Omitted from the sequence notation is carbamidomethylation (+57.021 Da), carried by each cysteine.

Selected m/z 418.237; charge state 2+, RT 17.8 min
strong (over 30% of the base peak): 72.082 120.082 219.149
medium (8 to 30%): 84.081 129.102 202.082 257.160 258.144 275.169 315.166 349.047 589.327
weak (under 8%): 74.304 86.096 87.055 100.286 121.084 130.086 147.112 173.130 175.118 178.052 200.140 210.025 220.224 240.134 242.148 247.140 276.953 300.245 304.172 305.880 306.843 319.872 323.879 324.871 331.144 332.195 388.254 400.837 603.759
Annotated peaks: y1 (147.112), y2 (275.169), y3 (388.254), y5 (589.327), b2 (247.140), y1-H2O (129.102), y1-NH3 (130.086), y2-H2O (257.160), y2-NH3 (258.144), a2 (219.149), internal-SN (202.082), internal-IQ (242.148), internal-SNI (315.166), imm V (72.082), imm K-NH3 (84.081), imm L/I (86.096), imm N (87.055), imm F (120.082), imm F isotope (121.084)
Peptide call: VFSNIQK (probable)
Mods: none
Elemental formula: C38H62N10O11
Matched intensity: 82%
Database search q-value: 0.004
Protein: P-type Ca(2+) transporter (SP_1551, A0A0H2UQU8)
Location: 694-700
Species: Streptococcus pneumoniae
Order not shown by the fragments: V1-F2, S3-N4

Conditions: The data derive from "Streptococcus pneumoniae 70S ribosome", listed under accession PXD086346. Taxon: Streptococcus pneumoniae TIGR4. The sample was digested using trypsin. Spectrometer: Q Exactive HF.